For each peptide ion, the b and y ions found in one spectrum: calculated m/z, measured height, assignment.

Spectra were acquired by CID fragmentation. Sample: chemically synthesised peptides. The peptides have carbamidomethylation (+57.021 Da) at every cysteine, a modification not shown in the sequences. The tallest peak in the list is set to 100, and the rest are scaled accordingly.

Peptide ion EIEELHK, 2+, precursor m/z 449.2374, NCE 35
[147.113,21%] "y1"
[243.134,33%] "b2"
[263.653,3%] "y4 2+"
[284.172,27%] "y2"
[328.174,15%] "y5 2+"
[372.177,31%] "b3"
[376.185,20%] "b6 2+"
[384.716,60%] "y6 2+"
[397.256,46%] "y3"
[501.219,2%] "b4"
[526.298,36%] "y4"
[614.303,4%] "b5"
[655.341,100%] "y5"
[751.362,30%] "b6"
[768.425,12%] "y6"

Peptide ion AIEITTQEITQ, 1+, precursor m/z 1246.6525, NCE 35
[427.255,1%] "b4"
[528.303,2%] "b5"
[618.309,3%] "y5"
[629.350,1%] "b6"
[719.357,3%] "y6"
[757.409,18%] "b7"
[820.405,8%] "y7"
[886.452,73%] "b8"
[933.489,4%] "y8"
[999.536,100%] "b9"
[1062.531,3%] "y9"
[1100.583,55%] "b10"

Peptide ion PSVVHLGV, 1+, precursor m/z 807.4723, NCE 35
[383.229,3%] "b4"
[425.251,18%] "y4"
[520.288,26%] "b5"
[524.319,6%] "y5"
[623.388,2%] "y6"
[633.372,100%] "b6"
[690.393,30%] "b7"
[710.420,1%] "y7"

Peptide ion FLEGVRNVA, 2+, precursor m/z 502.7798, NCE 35
[189.123,1%] "y2"
[303.166,4%] "y3"
[408.722,6%] "b7 2+"
[458.256,100%] "b8 2+"
[546.292,2%] "b5"
[702.393,9%] "b6"
[816.436,10%] "b7"

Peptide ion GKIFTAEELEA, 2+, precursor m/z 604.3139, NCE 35
[186.124,3%] "b2"
[219.098,5%] "y2"
[299.208,5%] "b3"
[332.182,5%] "y3"
[438.727,2%] "b8 2+"
[446.276,5%] "b4"
[461.224,7%] "y4"
[495.269,17%] "b9 2+"
[547.324,17%] "b5"
[559.790,100%] "b10 2+"
[590.267,5%] "y5"
[618.361,12%] "b6"
[661.304,5%] "y6"
[747.404,25%] "b7"
[762.352,3%] "y7"
[876.446,25%] "b8"
[909.420,4%] "y8"
[989.530,44%] "b9"
[1118.573,1%] "b10"

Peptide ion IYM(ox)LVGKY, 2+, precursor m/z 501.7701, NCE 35
[182.081,28%] "y1"
[277.155,24%] "b2"
[310.176,10%] "y2"
[363.696,10%] "y6 2+"
[367.198,76%] "y3"
[411.233,17%] "b7 2+"
[424.190,48%] "b3"
[445.228,38%] "y7 2+"
[466.266,62%] "y4"
[537.274,31%] "b4"
[579.350,48%] "y5"
[636.343,83%] "b5"
[693.364,21%] "b6"
[726.385,100%] "y6"
[821.459,52%] "b7"
[889.449,21%] "y7"

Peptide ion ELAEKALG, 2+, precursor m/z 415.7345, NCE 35
[189.123,30%] "y2"
[243.134,15%] "b2"
[260.160,7%] "y3"
[294.671,52%] "y6 2+"
[314.171,7%] "b3"
[351.213,4%] "y7 2+"
[378.219,15%] "b7 2+"
[388.255,100%] "y4"
[517.298,44%] "y5"
[571.309,7%] "b5"
[588.335,59%] "y6"
[642.346,4%] "b6"